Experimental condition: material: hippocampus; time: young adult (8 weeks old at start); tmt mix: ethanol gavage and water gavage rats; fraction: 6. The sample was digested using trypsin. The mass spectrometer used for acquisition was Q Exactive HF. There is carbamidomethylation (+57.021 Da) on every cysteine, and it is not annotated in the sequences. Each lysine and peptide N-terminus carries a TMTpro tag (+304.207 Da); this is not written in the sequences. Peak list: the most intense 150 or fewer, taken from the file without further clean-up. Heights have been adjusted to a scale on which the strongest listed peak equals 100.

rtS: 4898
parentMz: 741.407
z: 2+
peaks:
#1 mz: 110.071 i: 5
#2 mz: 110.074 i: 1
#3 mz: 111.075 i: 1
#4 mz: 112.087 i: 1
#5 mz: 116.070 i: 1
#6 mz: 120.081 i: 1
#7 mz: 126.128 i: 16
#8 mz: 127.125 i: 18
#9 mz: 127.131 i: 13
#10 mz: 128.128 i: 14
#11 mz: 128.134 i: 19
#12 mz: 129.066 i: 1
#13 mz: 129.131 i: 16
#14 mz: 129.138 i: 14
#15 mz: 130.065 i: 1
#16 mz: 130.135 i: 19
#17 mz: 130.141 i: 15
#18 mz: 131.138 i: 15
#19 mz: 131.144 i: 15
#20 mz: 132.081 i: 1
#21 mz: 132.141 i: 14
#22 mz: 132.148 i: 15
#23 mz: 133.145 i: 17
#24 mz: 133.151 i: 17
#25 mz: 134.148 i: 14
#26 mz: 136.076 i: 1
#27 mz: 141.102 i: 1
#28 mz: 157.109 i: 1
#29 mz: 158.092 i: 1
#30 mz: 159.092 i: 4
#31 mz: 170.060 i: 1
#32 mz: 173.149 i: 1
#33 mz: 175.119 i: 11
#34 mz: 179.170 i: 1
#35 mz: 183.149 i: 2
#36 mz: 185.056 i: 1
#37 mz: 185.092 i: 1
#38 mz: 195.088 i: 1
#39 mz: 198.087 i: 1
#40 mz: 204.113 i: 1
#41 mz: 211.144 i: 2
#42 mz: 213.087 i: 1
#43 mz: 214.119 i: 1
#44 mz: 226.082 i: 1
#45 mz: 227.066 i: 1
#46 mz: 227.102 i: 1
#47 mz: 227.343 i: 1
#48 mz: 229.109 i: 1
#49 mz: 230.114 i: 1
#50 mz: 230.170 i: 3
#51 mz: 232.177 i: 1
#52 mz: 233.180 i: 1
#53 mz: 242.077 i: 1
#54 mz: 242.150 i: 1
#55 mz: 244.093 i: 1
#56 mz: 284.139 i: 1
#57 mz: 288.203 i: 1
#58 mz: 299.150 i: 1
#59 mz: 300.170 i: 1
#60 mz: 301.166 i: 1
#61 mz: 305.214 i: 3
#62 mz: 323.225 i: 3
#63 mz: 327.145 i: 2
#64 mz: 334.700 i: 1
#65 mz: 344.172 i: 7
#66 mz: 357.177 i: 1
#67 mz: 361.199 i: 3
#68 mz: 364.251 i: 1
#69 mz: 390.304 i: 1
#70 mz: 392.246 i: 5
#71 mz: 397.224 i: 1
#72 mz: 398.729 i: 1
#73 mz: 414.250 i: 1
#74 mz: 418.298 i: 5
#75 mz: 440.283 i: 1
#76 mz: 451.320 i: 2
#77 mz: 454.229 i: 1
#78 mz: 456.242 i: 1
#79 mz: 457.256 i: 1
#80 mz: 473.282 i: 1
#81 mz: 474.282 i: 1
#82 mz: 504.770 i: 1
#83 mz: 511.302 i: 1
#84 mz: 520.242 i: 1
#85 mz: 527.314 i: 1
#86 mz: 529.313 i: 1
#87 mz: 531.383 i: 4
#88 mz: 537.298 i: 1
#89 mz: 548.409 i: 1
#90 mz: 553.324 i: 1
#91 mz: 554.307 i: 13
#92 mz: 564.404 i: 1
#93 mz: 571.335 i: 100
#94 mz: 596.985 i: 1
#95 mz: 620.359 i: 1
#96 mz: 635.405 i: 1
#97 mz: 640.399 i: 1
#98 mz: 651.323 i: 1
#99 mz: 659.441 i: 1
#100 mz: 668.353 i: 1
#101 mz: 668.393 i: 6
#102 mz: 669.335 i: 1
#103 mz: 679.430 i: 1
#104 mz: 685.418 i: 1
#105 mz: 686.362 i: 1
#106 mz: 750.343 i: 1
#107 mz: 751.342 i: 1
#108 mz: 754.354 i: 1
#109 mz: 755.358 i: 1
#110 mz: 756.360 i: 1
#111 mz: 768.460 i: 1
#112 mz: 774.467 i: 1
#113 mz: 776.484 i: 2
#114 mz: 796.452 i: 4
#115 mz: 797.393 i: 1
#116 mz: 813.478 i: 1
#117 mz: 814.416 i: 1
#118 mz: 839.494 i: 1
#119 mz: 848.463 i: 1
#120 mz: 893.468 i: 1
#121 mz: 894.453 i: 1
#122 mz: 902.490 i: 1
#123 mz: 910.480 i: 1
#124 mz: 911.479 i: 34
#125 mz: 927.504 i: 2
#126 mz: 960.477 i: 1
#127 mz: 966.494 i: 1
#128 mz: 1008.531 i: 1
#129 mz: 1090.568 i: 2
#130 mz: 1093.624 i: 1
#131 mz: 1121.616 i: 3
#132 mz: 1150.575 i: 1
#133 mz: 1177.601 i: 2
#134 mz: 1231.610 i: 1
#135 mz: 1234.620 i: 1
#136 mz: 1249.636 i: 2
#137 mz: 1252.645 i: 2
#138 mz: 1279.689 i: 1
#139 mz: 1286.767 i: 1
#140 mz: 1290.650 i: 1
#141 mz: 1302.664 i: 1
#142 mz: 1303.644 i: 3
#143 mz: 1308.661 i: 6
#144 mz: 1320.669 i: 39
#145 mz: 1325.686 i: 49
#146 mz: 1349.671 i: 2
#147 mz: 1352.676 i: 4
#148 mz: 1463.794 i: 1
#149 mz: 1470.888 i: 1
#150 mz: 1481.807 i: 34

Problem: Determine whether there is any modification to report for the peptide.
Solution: None.

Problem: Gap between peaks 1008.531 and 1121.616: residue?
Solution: They sit 113.085 apart, and that matches leucine or isoleucine (L/I) (residue mass 113.084).

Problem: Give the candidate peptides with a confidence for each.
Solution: SYLQDPIWR
Confidence: 0.99
Also possible: nothing close

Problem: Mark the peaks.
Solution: 175.119 = y1, 361.199 = y2, 474.282 = y3, 571.335 = y4, 686.362 = y5, 814.416 = y6, 927.504 = y7, 1090.568 = y8, 392.246 = b1, 668.393 = b3, 796.452 = b4, 911.479 = b5, 1008.531 = b6, 1121.616 = b7, 157.109 = y1-18, 158.092 = y1-17, 344.172 = y2-17, 457.256 = y3-17, 553.324 = y4-18, 554.307 = y4-17, 668.353 = y5-18, 669.335 = y5-17, 797.393 = y6-17, 910.480 = y7-17, 537.298 = b2-18, 893.468 = b5-18, 894.453 = b5-17, 364.251 = a1, 527.314 = a2, 640.399 = a3, 768.460 = a4, 1093.624 = a7, 1481.807 = p, 183.149 = int(PI-28), 185.092 = int(DP-28), 211.144 = int(PI), 213.087 = int(DP), 242.150 = int(LQ), 244.093 = int(QD), 300.170 = int(IW), 357.177 = int(LQD), 397.224 = int(PIW), 454.229 = int(LQDP), 520.242 = int(YLQD), 112.087 = Imm-R-17, 136.076 = Imm-Y, 159.092 = Imm-W, 305.214 = cleaved tag, 126.128 = reporter, 127.125 = reporter, 127.131 = reporter, 128.128 = reporter, 128.134 = reporter, 129.131 = reporter, 129.138 = reporter, 130.135 = reporter, 130.141 = reporter, 131.138 = reporter, 131.144 = reporter, 132.141 = reporter, 132.148 = reporter, 133.145 = reporter, 133.151 = reporter, 134.148 = reporter

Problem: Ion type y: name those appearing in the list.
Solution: y1, y2, y3, y4, y5, y6, y7 and y8.

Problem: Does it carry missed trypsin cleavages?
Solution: None.

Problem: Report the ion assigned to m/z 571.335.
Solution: At m/z 571.335: y4, corresponding to the last 4 residues (PIWR), charge 1+.